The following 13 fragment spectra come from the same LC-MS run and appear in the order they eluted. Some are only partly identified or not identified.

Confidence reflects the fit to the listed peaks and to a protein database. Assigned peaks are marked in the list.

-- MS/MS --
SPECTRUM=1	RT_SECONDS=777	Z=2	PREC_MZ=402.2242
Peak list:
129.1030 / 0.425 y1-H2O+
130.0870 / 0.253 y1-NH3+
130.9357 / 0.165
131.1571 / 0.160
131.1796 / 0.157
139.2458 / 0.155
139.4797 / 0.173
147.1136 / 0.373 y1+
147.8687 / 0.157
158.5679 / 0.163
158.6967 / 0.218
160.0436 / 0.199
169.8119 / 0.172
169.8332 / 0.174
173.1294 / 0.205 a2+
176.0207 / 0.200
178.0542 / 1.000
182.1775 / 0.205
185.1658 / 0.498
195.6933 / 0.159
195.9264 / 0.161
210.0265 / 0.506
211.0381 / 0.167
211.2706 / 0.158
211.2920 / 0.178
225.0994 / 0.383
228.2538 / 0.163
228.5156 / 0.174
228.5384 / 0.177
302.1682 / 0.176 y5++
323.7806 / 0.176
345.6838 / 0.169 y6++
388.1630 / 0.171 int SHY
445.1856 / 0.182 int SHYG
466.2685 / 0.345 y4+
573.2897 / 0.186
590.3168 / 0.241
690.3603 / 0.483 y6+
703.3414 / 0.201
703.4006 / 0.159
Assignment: ISHYGVK
Est. probability: 0.95
Precursor error: +0.1 ppm; Bond coverage: 4 of 6; Protein's organism: Kuenenia stuttgartiensis; Termini: one end was not made by the enzyme

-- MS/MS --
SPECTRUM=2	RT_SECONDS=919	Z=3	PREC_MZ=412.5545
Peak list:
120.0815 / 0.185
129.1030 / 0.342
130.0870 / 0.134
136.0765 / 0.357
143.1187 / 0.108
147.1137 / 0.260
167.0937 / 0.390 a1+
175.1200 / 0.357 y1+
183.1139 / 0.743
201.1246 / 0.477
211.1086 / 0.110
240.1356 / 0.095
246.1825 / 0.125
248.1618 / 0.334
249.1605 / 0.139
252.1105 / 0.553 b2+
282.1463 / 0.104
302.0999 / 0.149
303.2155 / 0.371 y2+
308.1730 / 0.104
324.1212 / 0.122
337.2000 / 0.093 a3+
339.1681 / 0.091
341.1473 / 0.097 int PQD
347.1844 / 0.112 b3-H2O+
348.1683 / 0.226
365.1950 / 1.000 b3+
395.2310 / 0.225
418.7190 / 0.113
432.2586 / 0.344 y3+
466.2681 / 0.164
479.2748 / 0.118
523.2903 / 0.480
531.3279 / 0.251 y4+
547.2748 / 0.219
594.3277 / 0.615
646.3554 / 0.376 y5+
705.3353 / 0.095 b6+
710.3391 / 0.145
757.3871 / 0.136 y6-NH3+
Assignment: (cam)-HGIPQDVEKR
Est. probability: 0.35
Could also be: H(cam)GIPQDVEKR [0.35]
These differ only in where the modification sits.

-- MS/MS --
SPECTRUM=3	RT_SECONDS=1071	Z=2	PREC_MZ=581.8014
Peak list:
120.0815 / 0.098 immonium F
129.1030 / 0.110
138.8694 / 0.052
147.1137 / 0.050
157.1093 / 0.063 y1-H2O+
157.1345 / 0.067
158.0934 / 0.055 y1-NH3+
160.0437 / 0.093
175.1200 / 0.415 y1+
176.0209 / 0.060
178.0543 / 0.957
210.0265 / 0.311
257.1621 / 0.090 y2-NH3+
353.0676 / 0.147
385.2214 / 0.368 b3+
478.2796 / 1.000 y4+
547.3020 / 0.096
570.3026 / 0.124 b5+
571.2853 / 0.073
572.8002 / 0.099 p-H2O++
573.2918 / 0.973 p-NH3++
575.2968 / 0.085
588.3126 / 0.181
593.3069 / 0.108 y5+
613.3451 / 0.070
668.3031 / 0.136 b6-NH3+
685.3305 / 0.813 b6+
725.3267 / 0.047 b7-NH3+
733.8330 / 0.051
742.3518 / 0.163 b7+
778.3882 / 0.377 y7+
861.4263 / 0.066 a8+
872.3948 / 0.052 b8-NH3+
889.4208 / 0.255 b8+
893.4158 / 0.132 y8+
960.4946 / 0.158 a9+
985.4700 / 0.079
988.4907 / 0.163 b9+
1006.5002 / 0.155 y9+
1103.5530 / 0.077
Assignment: RLDANN(deam)GFVR
Est. probability: 0.99
Precursor error: -0.7 ppm; Bond coverage: 8 of 9

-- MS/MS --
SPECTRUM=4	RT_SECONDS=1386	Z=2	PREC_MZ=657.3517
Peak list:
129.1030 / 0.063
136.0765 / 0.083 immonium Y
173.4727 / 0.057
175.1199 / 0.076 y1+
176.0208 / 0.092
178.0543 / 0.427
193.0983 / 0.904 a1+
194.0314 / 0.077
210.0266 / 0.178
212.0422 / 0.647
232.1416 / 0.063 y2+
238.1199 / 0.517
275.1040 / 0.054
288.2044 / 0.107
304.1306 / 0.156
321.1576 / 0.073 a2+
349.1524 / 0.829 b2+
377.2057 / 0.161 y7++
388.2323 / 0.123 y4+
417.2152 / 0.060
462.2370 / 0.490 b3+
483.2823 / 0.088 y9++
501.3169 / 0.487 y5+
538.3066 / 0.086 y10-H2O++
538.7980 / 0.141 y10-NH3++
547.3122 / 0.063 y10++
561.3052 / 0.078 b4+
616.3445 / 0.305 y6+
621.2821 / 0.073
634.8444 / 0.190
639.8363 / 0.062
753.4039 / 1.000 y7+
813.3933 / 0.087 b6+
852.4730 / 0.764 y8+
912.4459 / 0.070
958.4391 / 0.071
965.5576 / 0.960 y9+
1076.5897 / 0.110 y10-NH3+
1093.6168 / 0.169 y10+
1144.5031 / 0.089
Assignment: (cam)-YQLVHDLGVGR
Est. probability: 0.90
Precursor error: +0.0 ppm; Bond coverage: 9 of 10

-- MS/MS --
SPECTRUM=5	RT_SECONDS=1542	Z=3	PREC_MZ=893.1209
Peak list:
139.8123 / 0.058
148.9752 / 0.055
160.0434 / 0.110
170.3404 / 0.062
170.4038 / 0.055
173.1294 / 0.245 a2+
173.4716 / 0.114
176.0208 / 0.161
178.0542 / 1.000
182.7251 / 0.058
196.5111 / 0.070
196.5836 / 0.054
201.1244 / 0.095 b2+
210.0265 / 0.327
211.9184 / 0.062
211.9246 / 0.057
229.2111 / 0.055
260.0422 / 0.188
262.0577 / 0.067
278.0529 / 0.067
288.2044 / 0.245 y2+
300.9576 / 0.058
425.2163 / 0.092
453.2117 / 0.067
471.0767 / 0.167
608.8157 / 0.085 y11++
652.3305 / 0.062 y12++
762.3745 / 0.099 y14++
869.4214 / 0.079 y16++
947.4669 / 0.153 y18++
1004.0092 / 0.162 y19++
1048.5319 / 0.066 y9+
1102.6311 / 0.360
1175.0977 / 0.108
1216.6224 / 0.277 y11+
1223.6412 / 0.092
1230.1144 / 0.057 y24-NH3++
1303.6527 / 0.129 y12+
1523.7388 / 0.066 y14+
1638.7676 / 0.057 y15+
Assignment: TVQGNGIIGVVDGYSPAGTETEKDIR selected as M+1
Est. probability: 0.80
Could also be: TVQGN(deam)GIIGVVDGYSPAGTETEKDIR [0.05]
Deamidation and a 13C precursor both add about 1 Da.

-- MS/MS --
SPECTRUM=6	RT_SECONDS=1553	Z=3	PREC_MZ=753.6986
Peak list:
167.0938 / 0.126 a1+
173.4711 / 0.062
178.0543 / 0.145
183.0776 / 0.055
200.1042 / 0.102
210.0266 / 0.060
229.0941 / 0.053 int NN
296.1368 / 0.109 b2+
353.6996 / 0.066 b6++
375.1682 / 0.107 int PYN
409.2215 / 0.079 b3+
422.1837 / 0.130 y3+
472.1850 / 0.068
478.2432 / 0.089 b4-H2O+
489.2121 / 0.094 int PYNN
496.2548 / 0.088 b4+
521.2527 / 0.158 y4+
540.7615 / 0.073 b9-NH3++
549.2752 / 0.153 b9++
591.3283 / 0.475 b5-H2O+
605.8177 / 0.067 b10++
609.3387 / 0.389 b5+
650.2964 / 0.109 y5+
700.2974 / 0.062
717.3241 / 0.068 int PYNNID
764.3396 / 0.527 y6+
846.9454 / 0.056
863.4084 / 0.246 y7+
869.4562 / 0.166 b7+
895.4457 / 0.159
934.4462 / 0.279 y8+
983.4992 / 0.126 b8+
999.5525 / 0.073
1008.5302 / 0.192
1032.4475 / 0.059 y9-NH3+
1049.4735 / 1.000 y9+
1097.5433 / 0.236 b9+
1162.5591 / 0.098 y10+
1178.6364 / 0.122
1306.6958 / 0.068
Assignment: (cam)-HTISLPYNNIDAVNEVC(cam)SR
Est. probability: 0.40
Could also be: H(cam)TISLPYNNIDAVNEVC(cam)SR [0.30]
These differ only in where the modification sits.

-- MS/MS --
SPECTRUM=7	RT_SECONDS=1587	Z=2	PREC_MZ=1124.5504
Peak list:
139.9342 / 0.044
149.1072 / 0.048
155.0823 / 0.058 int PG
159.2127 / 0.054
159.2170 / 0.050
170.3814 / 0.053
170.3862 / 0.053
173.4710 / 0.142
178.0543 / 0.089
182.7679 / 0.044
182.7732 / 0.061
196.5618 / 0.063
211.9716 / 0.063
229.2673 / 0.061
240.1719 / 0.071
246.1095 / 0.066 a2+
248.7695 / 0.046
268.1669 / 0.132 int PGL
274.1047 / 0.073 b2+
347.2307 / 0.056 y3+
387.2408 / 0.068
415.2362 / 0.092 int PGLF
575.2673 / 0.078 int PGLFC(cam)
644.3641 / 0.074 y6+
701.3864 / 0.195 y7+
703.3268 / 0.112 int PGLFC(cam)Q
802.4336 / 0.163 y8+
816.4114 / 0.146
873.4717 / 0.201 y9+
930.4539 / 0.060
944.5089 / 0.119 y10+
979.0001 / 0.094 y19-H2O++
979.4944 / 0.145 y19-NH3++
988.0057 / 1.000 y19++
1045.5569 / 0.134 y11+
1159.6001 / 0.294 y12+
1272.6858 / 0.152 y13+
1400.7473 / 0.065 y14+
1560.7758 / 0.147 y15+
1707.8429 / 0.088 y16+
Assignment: (cam)-SEPGLFC(cam)QINTAATGPAETVK
Est. probability: 0.60
Could also be: SE(cam)PGLFC(cam)QINTAATGPAETVK [0.05]
These differ only in where the modification sits.

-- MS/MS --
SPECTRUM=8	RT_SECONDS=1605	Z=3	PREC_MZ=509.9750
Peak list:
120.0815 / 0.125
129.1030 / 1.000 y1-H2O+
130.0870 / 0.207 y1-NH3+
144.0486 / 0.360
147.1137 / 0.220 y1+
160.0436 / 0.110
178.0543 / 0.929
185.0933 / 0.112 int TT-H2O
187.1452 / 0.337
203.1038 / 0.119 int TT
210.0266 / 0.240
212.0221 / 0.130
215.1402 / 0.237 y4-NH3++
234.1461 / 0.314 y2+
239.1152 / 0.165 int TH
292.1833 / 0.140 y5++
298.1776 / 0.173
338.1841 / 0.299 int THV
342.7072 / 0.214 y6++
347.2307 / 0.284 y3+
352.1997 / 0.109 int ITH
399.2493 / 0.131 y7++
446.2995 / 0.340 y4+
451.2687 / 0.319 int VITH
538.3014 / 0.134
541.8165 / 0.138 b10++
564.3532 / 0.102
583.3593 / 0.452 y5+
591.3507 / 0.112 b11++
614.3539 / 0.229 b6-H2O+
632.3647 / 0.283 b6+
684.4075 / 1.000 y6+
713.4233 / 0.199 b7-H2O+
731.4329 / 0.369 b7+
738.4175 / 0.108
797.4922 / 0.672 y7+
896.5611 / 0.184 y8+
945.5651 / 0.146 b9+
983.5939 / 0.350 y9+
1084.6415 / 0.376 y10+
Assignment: KTTLTSVITHVLSK
Est. probability: 0.99
Precursor error: -0.0 ppm; Bond coverage: 10 of 13; Termini: one end was not made by the enzyme

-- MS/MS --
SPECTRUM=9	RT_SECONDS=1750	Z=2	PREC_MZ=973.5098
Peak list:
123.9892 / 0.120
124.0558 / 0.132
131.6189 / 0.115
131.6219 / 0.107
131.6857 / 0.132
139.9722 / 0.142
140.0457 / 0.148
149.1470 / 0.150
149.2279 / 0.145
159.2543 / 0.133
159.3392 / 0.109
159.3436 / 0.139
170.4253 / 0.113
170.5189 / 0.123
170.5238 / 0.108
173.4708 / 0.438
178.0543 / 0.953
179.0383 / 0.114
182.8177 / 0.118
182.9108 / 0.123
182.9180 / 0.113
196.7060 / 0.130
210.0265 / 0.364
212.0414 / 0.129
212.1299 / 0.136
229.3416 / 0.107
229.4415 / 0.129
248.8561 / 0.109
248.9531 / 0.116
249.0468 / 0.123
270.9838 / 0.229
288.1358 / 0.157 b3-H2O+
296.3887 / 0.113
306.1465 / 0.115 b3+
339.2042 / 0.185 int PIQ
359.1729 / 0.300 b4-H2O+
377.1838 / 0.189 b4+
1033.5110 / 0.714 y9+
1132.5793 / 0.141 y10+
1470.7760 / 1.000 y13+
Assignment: GFTAVPIQVPIGNESNFR
Est. probability: 0.90
Precursor error: -0.4 ppm; Bond coverage: 5 of 17; Protein's organism: Kuenenia stuttgartiensis; Termini: one end was not made by the enzyme

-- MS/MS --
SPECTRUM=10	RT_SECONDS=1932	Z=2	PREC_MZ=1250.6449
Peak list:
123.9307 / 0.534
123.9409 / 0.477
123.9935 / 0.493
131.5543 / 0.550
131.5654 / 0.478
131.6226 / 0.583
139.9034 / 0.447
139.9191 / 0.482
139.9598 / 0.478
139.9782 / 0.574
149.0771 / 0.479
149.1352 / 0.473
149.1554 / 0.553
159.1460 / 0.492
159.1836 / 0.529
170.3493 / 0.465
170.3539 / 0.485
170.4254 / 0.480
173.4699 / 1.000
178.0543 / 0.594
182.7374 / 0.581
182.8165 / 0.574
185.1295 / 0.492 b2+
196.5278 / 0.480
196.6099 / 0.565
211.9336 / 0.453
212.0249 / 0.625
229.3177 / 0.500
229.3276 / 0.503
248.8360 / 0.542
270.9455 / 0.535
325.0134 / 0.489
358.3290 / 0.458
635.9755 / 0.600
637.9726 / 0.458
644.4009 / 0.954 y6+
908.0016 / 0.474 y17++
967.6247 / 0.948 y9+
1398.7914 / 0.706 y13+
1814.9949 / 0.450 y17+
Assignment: ALEAGEDPYGVESNTPIIGLDLVK
Est. probability: 0.60

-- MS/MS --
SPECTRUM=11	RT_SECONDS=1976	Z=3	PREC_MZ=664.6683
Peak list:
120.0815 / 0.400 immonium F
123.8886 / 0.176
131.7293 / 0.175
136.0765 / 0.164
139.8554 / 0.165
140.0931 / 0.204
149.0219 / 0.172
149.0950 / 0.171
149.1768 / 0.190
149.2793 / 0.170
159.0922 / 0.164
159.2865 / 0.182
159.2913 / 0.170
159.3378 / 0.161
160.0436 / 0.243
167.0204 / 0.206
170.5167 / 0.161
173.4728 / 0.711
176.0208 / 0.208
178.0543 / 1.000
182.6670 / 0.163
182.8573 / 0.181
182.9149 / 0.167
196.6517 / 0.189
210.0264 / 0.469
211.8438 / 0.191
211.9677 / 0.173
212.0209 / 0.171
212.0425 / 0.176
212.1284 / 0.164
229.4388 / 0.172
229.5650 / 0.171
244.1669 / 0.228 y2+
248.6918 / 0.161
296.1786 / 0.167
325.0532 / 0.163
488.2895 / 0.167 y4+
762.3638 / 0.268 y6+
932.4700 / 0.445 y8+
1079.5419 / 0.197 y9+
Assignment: ENNIDILTFGINC(cam)PFPK
Est. probability: 0.85
Precursor error: +0.4 ppm; Bond coverage: 5 of 16; Protein's organism: Kuenenia stuttgartiensis; Termini: one end was not made by the enzyme

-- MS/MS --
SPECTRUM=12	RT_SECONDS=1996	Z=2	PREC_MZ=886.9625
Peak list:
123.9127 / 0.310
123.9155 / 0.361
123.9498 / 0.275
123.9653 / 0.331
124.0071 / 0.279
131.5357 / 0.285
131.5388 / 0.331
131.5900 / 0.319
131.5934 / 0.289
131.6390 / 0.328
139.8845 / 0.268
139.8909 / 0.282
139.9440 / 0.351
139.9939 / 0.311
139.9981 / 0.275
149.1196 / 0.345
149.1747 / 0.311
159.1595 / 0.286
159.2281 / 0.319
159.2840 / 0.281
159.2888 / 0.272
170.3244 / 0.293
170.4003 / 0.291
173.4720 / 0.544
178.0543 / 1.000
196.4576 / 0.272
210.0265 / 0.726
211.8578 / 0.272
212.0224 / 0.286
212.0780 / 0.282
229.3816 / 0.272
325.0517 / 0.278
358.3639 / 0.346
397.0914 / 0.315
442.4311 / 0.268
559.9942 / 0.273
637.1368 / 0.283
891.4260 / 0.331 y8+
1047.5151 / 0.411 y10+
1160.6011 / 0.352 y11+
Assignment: SLNAQVLGVSIDSVFSH
Est. probability: 0.60

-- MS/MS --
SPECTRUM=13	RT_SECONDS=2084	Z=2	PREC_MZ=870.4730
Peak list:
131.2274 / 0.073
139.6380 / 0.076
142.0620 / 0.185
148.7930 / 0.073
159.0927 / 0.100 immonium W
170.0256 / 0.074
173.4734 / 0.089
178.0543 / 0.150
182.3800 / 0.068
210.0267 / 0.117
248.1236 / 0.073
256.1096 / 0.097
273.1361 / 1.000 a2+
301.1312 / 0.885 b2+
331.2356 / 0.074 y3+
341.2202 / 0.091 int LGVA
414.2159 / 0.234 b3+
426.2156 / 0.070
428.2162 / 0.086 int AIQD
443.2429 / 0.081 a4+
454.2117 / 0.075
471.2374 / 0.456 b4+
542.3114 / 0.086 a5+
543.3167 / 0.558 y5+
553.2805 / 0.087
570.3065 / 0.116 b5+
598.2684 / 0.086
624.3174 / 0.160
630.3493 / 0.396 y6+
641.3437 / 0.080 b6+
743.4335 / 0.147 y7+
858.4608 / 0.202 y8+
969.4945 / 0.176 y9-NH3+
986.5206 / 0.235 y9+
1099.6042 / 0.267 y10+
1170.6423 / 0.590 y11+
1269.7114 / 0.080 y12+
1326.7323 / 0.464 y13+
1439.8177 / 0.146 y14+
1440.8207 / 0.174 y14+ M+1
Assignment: (cam)-GWLGVAIQDISPDLAK
Est. probability: 0.45

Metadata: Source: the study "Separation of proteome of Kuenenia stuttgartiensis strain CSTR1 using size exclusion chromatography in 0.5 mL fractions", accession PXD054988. Organism(s): Candidatus Kuenenia stuttgartensis. Recorded for this sample: run type: fraction series; strain: CSTR1; material: cell extract; extract: size exclusion fraction F18 (0.5 mL); fraction: F18. Enzyme used for proteolysis: trypsin. The fragmentation method was HCD, and the measurements were made on Orbitrap Fusion.